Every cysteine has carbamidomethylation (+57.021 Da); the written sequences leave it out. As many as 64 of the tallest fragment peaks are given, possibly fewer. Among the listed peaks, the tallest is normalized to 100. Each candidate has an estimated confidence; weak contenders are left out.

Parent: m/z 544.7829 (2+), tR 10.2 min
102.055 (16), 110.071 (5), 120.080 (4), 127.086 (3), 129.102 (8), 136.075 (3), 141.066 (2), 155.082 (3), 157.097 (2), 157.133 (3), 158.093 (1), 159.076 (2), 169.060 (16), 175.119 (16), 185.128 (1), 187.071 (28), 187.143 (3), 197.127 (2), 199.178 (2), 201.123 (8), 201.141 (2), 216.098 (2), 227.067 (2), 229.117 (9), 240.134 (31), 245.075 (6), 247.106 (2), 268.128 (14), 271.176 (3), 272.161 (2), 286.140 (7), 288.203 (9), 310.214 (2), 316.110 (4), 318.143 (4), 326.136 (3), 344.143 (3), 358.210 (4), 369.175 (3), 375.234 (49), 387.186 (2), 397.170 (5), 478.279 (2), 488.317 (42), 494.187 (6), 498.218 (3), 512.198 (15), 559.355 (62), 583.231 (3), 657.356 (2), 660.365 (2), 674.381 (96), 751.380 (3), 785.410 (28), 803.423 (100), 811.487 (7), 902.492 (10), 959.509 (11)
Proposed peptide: EGVEDALSIR (very strong)
Elemental formula: C45H77N13O18
Monoisotopic mass: 1087.5510 Da
Error: +0.3 ppm
Explained intensity: 86%
Backbone bonds with an ion: 9 of 9
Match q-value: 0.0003
Peak assignments:
ion	m/z
y1	175.12
y2	288.20
y3	375.23
y4	488.32
y5	559.36
y6	674.38
y7	803.42
y8	902.49
y9	959.51
b2	187.07
b3	286.14
y1-NH3	158.09
y2-NH3	271.18
y3-NH3	358.21
y6-NH3	657.36
y7-H2O	785.41
b2-H2O	169.06
b3-H2O	268.13
b4-H2O	397.17
b5-H2O	512.20
b6-H2O	583.23
a1	102.06
a2	159.08
internal-GV-CO	129.10
internal-GV	157.10
internal-AL-CO	157.13
internal-AL	185.13
internal-LS	201.12
internal-ED-H2O	227.07
internal-VE	229.12
internal-ED	245.08
internal-ALS	272.16
internal-EDA	316.11
internal-VED-H2O	326.14
internal-VED	344.14
internal-DALS	387.19

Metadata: Digested with trypsin. Data acquired on Orbitrap Fusion Lumos.